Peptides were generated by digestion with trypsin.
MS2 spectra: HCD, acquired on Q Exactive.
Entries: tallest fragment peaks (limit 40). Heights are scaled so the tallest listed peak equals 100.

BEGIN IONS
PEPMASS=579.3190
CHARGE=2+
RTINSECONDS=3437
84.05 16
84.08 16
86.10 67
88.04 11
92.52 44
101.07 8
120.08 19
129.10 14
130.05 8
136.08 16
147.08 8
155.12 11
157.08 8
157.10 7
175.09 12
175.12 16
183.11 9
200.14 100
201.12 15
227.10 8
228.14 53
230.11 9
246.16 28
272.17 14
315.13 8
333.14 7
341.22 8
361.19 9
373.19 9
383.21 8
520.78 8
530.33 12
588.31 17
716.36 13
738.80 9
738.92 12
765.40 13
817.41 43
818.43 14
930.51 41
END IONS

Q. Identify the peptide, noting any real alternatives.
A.
1. NIITQQVDAR | secure

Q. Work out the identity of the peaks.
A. y1+ (175.12); y2+ (246.16); y3+ (361.19); y5+ (588.31); y6+ (716.36); y7+ (817.41); y8+ (930.51); b2+ (228.14); b3+ (341.22); a2+ (200.14); internal-TQ (230.11); imm. Q-NH3 (84.05); imm. L/I (86.10); imm. D (88.04); imm. Q (101.07)

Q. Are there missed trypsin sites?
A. No missed cleavages.